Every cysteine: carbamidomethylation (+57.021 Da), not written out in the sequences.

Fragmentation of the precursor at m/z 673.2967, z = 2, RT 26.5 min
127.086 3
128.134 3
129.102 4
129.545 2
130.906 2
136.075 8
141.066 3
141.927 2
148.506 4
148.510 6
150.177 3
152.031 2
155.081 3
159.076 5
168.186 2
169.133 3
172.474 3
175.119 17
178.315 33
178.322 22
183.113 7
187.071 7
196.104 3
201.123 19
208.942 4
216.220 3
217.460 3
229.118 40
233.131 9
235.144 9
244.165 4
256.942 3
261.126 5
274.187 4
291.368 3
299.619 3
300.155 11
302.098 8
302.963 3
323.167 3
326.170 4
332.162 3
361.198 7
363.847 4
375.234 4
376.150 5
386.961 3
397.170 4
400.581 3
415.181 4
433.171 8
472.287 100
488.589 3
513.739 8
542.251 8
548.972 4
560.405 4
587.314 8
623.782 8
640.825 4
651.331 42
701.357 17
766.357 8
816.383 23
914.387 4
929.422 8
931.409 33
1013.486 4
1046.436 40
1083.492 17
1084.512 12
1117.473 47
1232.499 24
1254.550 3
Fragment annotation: 175.119 y(1) +R | 274.187 y(2) +V | 375.234 y(3) +T | 472.287 y(4) +P | 587.314 y(5) +D | 701.357 y(6) +N | 816.383 y(7) +D | 931.409 y(8) +D | 1046.436 y(9) +D | 1117.473 y(10) +A | 1232.499 y(11) +D | 229.118 b(2) +LD | 300.155 b(3) +A | 415.181 b(4) +D | 914.387 y(8)-NH3 | 397.170 b(4)-H2O | 201.123 a(2) | 159.076 internal DA-CO | 187.071 internal DA | 302.098 internal DAD
Candidate: LDADDDNDPTVR
Conf.: 0.99
Calculated monoisotopic mass: 1344.5794 Da; Precursor error: -0.4 ppm; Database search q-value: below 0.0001; Neutral mass: 1344.579 Da; Order not shown by the fragments: none

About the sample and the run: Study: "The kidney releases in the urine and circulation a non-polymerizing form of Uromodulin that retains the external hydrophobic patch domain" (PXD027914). Recorded for this sample: organism: Homo sapiens; method: Orbitrap Fusion Lumos, trypsin digest, EThcD. The peptides come from proteins digested with trypsin. How were the ions fragmented? By HCD.